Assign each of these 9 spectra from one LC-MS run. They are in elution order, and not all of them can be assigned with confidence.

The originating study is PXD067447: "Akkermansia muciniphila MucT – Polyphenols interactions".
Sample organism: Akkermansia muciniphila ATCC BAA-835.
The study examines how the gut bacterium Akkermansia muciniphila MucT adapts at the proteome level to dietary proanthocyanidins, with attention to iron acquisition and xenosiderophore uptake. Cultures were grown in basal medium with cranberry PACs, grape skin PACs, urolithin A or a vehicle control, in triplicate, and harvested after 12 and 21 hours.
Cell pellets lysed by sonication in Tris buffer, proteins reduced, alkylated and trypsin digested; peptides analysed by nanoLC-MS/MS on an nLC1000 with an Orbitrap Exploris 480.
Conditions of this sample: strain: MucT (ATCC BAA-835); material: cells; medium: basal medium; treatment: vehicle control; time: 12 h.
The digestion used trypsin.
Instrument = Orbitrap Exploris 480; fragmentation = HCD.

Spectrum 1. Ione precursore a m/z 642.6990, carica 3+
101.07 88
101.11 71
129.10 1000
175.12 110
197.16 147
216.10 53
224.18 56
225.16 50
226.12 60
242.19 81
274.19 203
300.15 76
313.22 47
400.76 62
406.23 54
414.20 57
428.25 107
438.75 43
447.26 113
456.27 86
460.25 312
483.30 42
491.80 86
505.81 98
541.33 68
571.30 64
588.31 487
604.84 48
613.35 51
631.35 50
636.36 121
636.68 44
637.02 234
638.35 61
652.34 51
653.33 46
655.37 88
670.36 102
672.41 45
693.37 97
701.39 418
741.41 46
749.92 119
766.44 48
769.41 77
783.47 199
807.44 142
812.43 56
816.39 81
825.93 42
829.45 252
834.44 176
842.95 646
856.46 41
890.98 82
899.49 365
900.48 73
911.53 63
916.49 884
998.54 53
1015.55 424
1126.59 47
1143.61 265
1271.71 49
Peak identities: 101.07 (imm. Q) | 101.11 (a(1)) | 175.12 (y(1)) | 216.10 (internal SQ) | 224.18 (b(2)-H2O) | 225.16 (b(2)-NH3) | 242.19 (b(2)) | 274.19 (y(2)) | 300.15 (internal IAD) | 313.22 (b(3)) | 406.23 (y(7)-H2O²⁺) | 414.20 (internal ADLN) | 428.25 (b(4)) | 447.26 (b(8)-H2O²⁺) | 456.27 (b(8)²⁺) | 460.25 (y(4)) | 505.81 (b(9)²⁺) | 541.33 (b(5)) | 588.31 (y(5)) | 604.84 (b(11)-NH3²⁺) | 613.35 (b(11)²⁺) | 636.36 (y(11)²⁺) | 637.02 (precursor-NH3³⁺) | 638.35 (b(6)-NH3) | 655.37 (b(6)) | 693.37 (y(12)²⁺) | 701.39 (y(6)) | 741.41 (y(13)-NH3²⁺) | 749.92 (y(13)²⁺) | 766.44 (b(7)-NH3) | 783.47 (b(7)) | 807.44 (y(14)²⁺) | 812.43 (y(7)-NH3) | 829.45 (y(7)) | 834.44 (y(15)-NH3²⁺) | 842.95 (y(15)²⁺) | 890.98 (y(16)-NH3²⁺) | 899.49 (y(16)²⁺) | 911.53 (b(8)) | 916.49 (y(8)) | 998.54 (y(9)-NH3) | 1015.55 (y(9)) | 1126.59 (y(10)-NH3) | 1143.61 (y(10)) | 1271.71 (y(11))
Potential peptides:
  KIADLNKQVSQLQGEVR [near certain, 99%]
Formula: C82H144N26O27
Monoisotopic mass: 1925.0694 Da
Backbone bonds with an ion: 15 of 16
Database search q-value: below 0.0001

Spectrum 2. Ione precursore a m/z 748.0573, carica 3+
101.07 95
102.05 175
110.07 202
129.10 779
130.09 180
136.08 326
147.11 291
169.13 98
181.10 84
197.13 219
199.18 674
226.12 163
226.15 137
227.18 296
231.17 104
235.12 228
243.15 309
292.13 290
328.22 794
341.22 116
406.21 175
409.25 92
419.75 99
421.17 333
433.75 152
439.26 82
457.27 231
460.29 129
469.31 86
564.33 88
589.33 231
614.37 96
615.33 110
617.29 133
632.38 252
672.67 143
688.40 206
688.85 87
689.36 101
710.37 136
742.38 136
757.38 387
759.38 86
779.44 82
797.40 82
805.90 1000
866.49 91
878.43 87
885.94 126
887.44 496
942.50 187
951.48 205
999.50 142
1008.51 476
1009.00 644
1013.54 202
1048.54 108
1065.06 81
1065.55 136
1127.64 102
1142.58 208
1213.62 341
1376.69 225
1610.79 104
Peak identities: 102.05 (imm. E) | 110.07 (imm. H) | 129.10 (y(1)-H2O) | 130.09 (y(1)-NH3) | 136.08 (imm. Y) | 147.11 (y(1)) | 199.18 (a(2)) | 226.15 (b(4)-H2O²⁺) | 227.18 (b(2)) | 235.12 (internal PH) | 243.15 (internal NK) | 341.22 (b(3)) | 406.21 (internal NKY) | 409.25 (y(3)) | 433.75 (b(7)²⁺) | 469.31 (b(4)) | 614.37 (b(5)-H2O) | 615.33 (b(10)²⁺) | 632.38 (b(5)) | 672.67 (y(16)³⁺) | 688.85 (y(11)²⁺) | 710.37 (y(17)³⁺) | 742.38 (precursor-NH3³⁺) | 757.38 (y(12)²⁺) | 779.44 (y(6)) | 797.40 (y(13)-NH3²⁺) | 805.90 (y(13)²⁺) | 866.49 (b(7)) | 878.43 (y(14)-H2O²⁺) | 887.44 (y(14)²⁺) | 942.50 (y(7)) | 951.48 (y(15)²⁺) | 999.50 (y(16)-H2O²⁺) | 1008.51 (y(16)²⁺) | 1009.00 (y(16)²⁺ M+1) | 1013.54 (y(8)) | 1048.54 (b(17)²⁺) | 1142.58 (y(9)) | 1213.62 (y(10)) | 1376.69 (y(11)) | 1610.79 (y(13))
Potential peptides:
  LLNKYPHYAEAYVRDYVK [very likely, 90%]
Formula: C106H156N26O28
Monoisotopic mass: 2241.1582 Da
Backbone bonds with an ion: 14 of 17
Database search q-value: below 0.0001

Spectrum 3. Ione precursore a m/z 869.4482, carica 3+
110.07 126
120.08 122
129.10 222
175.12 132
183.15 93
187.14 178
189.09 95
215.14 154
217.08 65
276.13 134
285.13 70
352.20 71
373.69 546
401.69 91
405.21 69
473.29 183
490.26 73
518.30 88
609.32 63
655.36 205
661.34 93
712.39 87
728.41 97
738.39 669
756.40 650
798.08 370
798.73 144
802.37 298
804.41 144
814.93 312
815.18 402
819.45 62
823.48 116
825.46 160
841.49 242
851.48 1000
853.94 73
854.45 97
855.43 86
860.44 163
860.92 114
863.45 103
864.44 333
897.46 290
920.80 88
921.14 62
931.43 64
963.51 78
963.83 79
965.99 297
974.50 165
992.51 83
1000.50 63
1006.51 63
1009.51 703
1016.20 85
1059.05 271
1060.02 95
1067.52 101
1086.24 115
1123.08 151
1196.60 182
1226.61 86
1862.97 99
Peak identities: 110.07 (imm. H) | 120.08 (imm. F) | 175.12 (y(1)) | 187.14 (a(2)) | 215.14 (b(2)) | 473.29 (y(4)) | 490.26 (b(4)) | 798.08 (y(22)³⁺) | 804.41 (y(15)²⁺) | 853.94 (y(16)²⁺) | 854.45 (y(16)²⁺ M+1) | 863.45 (precursor-H2O³⁺) | 897.46 (y(17)²⁺) | 965.99 (y(18)²⁺) | 1000.50 (y(19)-H2O²⁺) | 1009.51 (y(19)²⁺) | 1059.05 (y(20)²⁺) | 1067.52 (b(20)²⁺) | 1123.08 (y(21)²⁺) | 1196.60 (y(22)²⁺) | 1226.61 (b(12)-H2O)
Potential peptides:
  TIFQVSHSVSASSAPYRLSDALNR [very likely, 90%]
Formula: C113H180N34O37
Monoisotopic mass: 2605.3249 Da
Backbone bonds with an ion: 10 of 23
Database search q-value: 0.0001

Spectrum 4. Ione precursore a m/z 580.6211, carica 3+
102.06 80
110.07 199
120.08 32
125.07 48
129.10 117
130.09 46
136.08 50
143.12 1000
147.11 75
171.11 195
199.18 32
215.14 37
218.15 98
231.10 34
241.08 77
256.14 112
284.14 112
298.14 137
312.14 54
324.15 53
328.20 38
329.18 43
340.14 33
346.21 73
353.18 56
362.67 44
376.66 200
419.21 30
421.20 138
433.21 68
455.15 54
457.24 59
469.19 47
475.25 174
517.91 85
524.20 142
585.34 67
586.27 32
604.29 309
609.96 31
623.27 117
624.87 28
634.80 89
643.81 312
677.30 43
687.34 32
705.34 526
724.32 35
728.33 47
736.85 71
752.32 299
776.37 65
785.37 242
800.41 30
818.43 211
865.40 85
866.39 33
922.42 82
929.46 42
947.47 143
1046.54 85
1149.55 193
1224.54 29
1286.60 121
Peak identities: 102.06 (imm. E) | 110.07 (imm. H) | 129.10 (y(1)-H2O) | 130.09 (y(1)-NH3) | 143.12 (a(2)) | 147.11 (y(1)) | 171.11 (b(2)) | 215.14 (internal LT) | 218.15 (y(2)) | 231.10 (internal TE) | 241.08 (internal HC) | 256.14 (internal PW-CO) | 284.14 (internal PW) | 324.15 (internal WH) | 328.20 (y(3)-H2O) | 329.18 (y(3)-NH3) | 340.14 (internal HCV) | 346.21 (y(3)) | 353.18 (y(6)²⁺) | 421.20 (internal PWH) | 457.24 (y(4)-H2O) | 469.19 (internal HCVE) | 475.25 (y(4)) | 524.20 (internal PWHC) | 604.29 (y(5)) | 623.27 (internal PWHCV) | 634.80 (y(11)-H2O²⁺) | 643.81 (y(11)²⁺) | 705.34 (y(6)) | 728.33 (y(12)-NH3²⁺) | 736.85 (y(12)²⁺) | 752.32 (internal PWHCVE) | 776.37 (y(13)-H2O²⁺) | 785.37 (y(13)²⁺) | 800.41 (y(7)-H2O) | 818.43 (y(7)) | 922.42 (b(8)) | 929.46 (y(8)-H2O) | 947.47 (y(8)) | 1046.54 (y(9)) | 1149.55 (y(10)) | 1286.60 (y(11))
Potential peptides:
  GLPWHCVELTEEQAK [near certain, 99%]
Formula: C77H118N20O24S
Monoisotopic mass: 1738.8349 Da
Backbone bonds with an ion: 13 of 14
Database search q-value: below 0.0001

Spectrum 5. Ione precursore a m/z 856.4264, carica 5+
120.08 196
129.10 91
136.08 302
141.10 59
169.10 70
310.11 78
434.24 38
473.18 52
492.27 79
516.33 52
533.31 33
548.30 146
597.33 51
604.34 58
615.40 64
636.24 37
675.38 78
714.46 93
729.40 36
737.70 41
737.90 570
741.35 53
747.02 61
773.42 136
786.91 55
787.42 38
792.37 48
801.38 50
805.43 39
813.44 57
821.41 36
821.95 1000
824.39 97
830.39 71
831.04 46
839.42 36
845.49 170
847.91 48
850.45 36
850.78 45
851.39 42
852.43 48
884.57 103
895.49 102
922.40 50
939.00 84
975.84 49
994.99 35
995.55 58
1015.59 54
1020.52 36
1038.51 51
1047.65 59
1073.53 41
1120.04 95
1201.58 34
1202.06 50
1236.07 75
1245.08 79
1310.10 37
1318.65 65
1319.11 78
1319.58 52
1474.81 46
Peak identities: 120.08 (imm. F) | 129.10 (y(1)-H2O) | 136.08 (imm. Y) | 141.10 (internal AP-CO) | 169.10 (internal AP) | 310.11 (b(3)) | 473.18 (b(4)) | 492.27 (y(13)³⁺) | 516.33 (y(4)) | 548.30 (y(15)³⁺) | 597.33 (y(16)³⁺) | 615.40 (y(5)) | 636.24 (b(5)) | 714.46 (y(6)) | 729.40 (y(13)-NH3²⁺) | 737.90 (y(13)²⁺) | 747.02 (b(19)³⁺) | 773.42 (y(14)²⁺) | 801.38 (b(20)³⁺) | 813.44 (y(15)-NH3²⁺) | 821.95 (y(15)²⁺) | 830.39 (b(21)³⁺) | 884.57 (y(8)) | 895.49 (y(16)²⁺) | 922.40 (b(8)) | 939.00 (y(17)²⁺) | 994.99 (b(17)²⁺) | 1020.52 (y(18)²⁺) | 1038.51 (b(18)²⁺) | 1047.65 (y(9)) | 1120.04 (b(19)²⁺) | 1201.58 (b(20)²⁺) | 1236.07 (b(21)-H2O²⁺) | 1245.08 (b(21)²⁺) | 1310.10 (b(22)-NH3²⁺) | 1474.81 (y(13))
Potential peptides:
  DGHYYSKAPFISHKDIESYYSFPAPDNTYGIVVNVRK [very likely, 90%]
Formula: C198H285N49O58
Monoisotopic mass: 4277.0858 Da
Backbone bonds with an ion: 17 of 36
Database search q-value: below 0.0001

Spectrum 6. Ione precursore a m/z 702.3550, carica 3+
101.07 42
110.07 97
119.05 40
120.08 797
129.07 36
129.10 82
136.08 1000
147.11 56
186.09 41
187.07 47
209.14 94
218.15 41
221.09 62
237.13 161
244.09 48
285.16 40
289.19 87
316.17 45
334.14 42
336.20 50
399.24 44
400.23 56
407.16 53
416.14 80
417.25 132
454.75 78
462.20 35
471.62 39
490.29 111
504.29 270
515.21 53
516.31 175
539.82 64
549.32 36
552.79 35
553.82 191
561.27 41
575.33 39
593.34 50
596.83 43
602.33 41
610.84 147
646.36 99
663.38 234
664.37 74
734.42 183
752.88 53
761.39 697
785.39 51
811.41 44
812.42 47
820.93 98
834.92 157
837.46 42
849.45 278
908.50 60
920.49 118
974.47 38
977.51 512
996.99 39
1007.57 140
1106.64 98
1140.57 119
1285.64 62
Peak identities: 101.07 (imm. Q) | 120.08 (imm. F) | 136.08 (imm. Y) | 285.16 (b(3)) | 334.14 (internal FDA) | 549.32 (y(5)) | 811.41 (y(7)) | 812.42 (y(7) M+1) | 974.47 (y(8))
Potential peptides:
  IGNFQLSNKEYFDAFVGR [toss-up, 60%]
  another sequence or form [toss-up, 40%]

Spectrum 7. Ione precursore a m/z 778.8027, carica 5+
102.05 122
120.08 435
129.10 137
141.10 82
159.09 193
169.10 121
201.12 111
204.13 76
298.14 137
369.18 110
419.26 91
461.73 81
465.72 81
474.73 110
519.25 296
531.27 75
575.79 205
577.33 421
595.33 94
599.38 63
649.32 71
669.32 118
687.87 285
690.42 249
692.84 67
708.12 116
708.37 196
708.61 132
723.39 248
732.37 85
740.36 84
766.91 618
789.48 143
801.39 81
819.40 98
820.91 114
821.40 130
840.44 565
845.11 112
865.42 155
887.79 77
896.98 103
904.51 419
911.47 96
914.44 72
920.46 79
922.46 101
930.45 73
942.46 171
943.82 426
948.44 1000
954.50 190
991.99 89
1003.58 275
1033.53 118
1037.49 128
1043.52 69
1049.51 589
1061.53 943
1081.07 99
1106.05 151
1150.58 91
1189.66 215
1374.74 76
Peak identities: 102.05 (a(1)) | 120.08 (imm. F) | 129.10 (y(1)-H2O) | 141.10 (internal PA-CO) | 159.09 (imm. W) | 169.10 (internal PA) | 204.13 (y(2)) | 298.14 (internal PAE) | 369.18 (internal DPGV) | 419.26 (y(4)) | 465.72 (b(8)-H2O²⁺) | 474.73 (b(8)²⁺) | 531.27 (b(9)²⁺) | 577.33 (y(6)) | 595.33 (y(11)²⁺) | 687.87 (y(13)²⁺) | 690.42 (y(7)) | 723.39 (y(14)²⁺) | 732.37 (b(6)) | 766.91 (y(15)²⁺) | 789.48 (y(8)) | 801.39 (b(7)-H2O) | 819.40 (b(7)) | 840.44 (y(16)²⁺) | 865.42 (b(16)²⁺) | 887.79 (y(26)³⁺) | 896.98 (y(17)²⁺) | 904.51 (y(9)) | 911.47 (y(27)³⁺) | 942.46 (b(18)²⁺) | 943.82 (y(28)³⁺) | 948.44 (b(8)) | 954.50 (y(18)²⁺) | 991.99 (b(19)²⁺) | 1003.58 (y(10)) | 1033.53 (a(9)) | 1043.52 (b(9)-H2O) | 1049.51 (b(20)²⁺) | 1061.53 (b(9)) | 1081.07 (y(21)²⁺) | 1106.05 (b(21)²⁺) | 1189.66 (y(11)) | 1374.74 (y(13))
Potential peptides:
  EFRVEASELPAEGAKDPGVDLFSAGQWVDVIGTSKGK [near certain, 99%]
Formula: C173H269N45O57
Monoisotopic mass: 3888.9534 Da
Backbone bonds with an ion: 22 of 36
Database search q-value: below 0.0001

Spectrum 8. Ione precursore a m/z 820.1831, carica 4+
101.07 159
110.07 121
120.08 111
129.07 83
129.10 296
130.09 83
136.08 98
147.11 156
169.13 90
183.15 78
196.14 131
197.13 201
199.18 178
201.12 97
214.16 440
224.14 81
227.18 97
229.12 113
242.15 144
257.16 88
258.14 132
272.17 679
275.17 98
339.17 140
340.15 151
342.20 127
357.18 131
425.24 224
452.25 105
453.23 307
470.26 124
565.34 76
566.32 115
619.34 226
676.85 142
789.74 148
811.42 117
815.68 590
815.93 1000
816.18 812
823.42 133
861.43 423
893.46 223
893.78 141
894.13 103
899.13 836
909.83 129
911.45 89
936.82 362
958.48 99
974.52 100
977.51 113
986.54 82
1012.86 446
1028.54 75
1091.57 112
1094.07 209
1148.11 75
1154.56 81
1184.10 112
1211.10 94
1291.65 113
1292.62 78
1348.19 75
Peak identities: 101.07 (a(1)) | 120.08 (imm. F) | 129.10 (y(1)-H2O) | 130.09 (y(1)-NH3) | 147.11 (y(1)) | 169.13 (internal PV-CO) | 197.13 (internal PV) | 199.18 (internal LI-CO) | 201.12 (internal SI) | 214.16 (a(2)) | 224.14 (b(2)-H2O) | 227.18 (internal LI) | 229.12 (internal ID) | 242.15 (b(2)) | 257.16 (y(2)-H2O) | 258.14 (y(2)-NH3) | 275.17 (y(2)) | 339.17 (b(3)-H2O) | 340.15 (b(3)-NH3) | 342.20 (internal IDL) | 357.18 (b(3)) | 452.25 (b(4)-H2O) | 453.23 (b(4)-NH3) | 470.26 (b(4)) | 565.34 (b(5)-H2O) | 566.32 (b(5)-NH3) | 619.34 (y(10)²⁺) | 676.85 (y(11)²⁺) | 789.74 (y(20)³⁺) | 815.68 (precursor-H2O⁴⁺) | 815.93 (precursor-NH3⁴⁺) | 816.18 (precursor-NH3⁴⁺ M+1) | 823.42 (y(21)³⁺) | 861.43 (y(22)³⁺) | 899.13 (y(23)³⁺) | 936.82 (y(24)³⁺) | 974.52 (y(25)³⁺) | 986.54 (y(8)-NH3) | 1012.86 (y(26)³⁺) | 1184.10 (y(20)²⁺) | 1291.65 (y(22)²⁺) | 1348.19 (y(23)²⁺)
Potential peptides:
  QIDLIINTPVDRTSMIDDSFIRMQSIQK [very likely, 90%]
Formula: C141H237N39O46S2
Monoisotopic mass: 3276.6846 Da
Backbone bonds with an ion: 11 of 27
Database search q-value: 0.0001

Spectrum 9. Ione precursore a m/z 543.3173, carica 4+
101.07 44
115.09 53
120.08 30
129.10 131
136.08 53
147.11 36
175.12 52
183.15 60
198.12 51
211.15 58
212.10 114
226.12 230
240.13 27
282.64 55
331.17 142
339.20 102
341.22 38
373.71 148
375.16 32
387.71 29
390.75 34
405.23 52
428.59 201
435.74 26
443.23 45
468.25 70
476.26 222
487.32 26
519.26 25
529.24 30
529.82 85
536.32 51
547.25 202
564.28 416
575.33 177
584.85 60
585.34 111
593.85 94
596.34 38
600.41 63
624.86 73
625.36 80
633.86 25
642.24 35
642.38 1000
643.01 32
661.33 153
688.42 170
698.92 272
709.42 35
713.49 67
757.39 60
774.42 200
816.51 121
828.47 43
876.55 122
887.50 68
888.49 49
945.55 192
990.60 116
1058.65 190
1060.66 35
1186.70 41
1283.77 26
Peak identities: 101.07 (imm. Q) | 136.08 (imm. Y) | 175.12 (y(1)) | 183.15 (internal PL-CO) | 198.12 (internal PQ-CO) | 211.15 (internal PL) | 212.10 (internal NP) | 226.12 (internal PQ) | 282.64 (b(5)²⁺) | 331.17 (b(6)²⁺) | 339.20 (internal LPQ) | 375.16 (internal YNP) | 387.71 (b(7)²⁺) | 405.23 (y(3)) | 428.59 (y(11)³⁺) | 435.74 (b(8)-NH3²⁺) | 468.25 (internal PQIE) | 476.26 (y(4)) | 529.82 (y(9)²⁺) | 536.32 (y(14)³⁺) | 547.25 (b(5)-NH3) | 564.28 (b(5)) | 575.33 (y(5)) | 584.85 (y(10)-H2O²⁺) | 585.34 (y(10)-NH3²⁺) | 593.85 (y(10)²⁺) | 596.34 (internal PQIEK) | 633.86 (y(11)-NH3²⁺) | 642.38 (y(11)²⁺) | 661.33 (b(6)) | 688.42 (y(6)) | 698.92 (y(12)²⁺) | 709.42 (internal PQIEKL) | 757.39 (b(7)-NH3) | 774.42 (b(7)) | 816.51 (y(7)) | 887.50 (b(8)) | 945.55 (y(8)) | 1058.65 (y(9)) | 1186.70 (y(10))
Potential peptides:
  GKTYNPLLPQIEKLVAVMR [near certain, 98%]
Formula: C99H168N26O26S
Monoisotopic mass: 2169.2344 Da
Backbone bonds with an ion: 13 of 18
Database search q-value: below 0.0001